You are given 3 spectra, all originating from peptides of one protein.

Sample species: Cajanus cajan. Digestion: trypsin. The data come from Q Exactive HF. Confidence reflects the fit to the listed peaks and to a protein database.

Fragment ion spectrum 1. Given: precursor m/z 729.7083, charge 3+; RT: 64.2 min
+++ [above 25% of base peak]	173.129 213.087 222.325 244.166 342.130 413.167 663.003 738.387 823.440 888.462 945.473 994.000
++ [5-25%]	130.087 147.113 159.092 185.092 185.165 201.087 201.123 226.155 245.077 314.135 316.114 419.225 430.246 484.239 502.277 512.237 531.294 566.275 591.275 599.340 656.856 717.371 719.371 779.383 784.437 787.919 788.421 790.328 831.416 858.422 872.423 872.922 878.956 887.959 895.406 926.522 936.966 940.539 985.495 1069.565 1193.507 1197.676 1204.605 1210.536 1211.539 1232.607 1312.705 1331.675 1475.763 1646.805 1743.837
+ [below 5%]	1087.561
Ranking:
- SLPDEAVYDKERPGVTWPK (0.99)
Matched peaks:
y1	147.113
y2	244.166
y3	430.246
y4	531.294
y7	784.437
y8	940.539
y10	1197.676
y10^2+	599.340
y11	1312.705
y11^2+	656.856
y12	1475.763
y12^2+	738.387
y13^2+	787.919
y14^2+	823.440
y15^2+	887.959
y16^2+	945.473
y17^2+	994.000
y17^3+	663.003
b2	201.123
b14^2+	779.383
y1-NH3	130.087
y2-H2O	226.155
y15-H2O^2+	878.956
y16-NH3^2+	936.966
y17-NH3^2+	985.495
a2	173.129
int(PD-CO)	185.092
int(EA)	201.087
int(PD)	213.087
int(DE)	245.077
int(DEA)	316.114
int(PDE)	342.130
int(PDEA)	413.167
int(PDEAV)	512.237
imm. W	159.092
y13^2+ iso1	788.421
y15^2+ iso1	888.462

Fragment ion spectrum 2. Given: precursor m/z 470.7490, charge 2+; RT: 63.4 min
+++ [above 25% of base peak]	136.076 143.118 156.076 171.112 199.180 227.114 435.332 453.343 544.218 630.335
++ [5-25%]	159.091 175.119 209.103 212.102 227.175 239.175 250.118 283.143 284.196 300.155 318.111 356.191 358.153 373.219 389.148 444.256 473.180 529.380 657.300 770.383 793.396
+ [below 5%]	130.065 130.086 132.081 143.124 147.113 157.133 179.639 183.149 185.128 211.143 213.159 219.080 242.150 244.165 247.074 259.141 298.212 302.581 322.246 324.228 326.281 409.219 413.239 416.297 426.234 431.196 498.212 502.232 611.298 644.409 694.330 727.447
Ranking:
- AVLLADMAH (0.99)
Matched peaks:
y1	156.076
y2	227.114
y3	358.153
y4	473.180
y5	544.218
y6	657.300
y7	770.383
b2	171.112
b3	284.196
y2-H2O	209.103
a2	143.118
int(LA-CO)	157.133
int(LA)	185.128
int(LL-CO)	199.180
int(VL)	213.159
int(DM-CO)	219.080
int(LL)	227.175
int(DM)	247.074
int(LLA)	298.212
int(LAD)	300.155
int(ADM)	318.111
int(ADMA)	389.148
int(LLAD)	413.239
int(LADM)	431.196

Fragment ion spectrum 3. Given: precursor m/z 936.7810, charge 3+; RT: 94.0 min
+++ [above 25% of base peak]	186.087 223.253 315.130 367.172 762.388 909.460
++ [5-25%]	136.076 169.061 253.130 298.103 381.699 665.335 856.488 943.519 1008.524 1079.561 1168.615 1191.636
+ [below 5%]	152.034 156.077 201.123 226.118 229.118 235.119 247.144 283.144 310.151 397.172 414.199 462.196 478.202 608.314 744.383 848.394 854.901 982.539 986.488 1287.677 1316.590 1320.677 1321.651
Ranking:
- GQEVFYDYEDKINQAVFPGLQGGPH (0.99)
Matched peaks:
y1	156.077
y2	253.130
y3	310.151
y4	367.172
y6	608.314
y7	665.335
y8	762.388
y8^2+	381.699
y9	909.460
y10	1008.524
y11	1079.561
y13	1321.651
b2	186.087
b3	315.130
b4	414.199
y2-H2O	235.119
y5-NH3	478.202
b2-NH3	169.061
b3-NH3	298.103
b4-NH3	397.172
int(EV-CO)	201.123
int(EV)	229.118
int(VF)	247.144
imm. Y	136.076

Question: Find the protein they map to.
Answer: Serine hydroxymethyltransferase (KK1_036495, A0A151RHY4).

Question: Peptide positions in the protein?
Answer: SLPDEAVYDKERPGVTWPK (32-50), AVLLADMAH (253-261), GQEVFYDYEDKINQAVFPGLQGGPH (310-334).

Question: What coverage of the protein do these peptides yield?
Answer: Sequence coverage: 53/518 residues, 10%.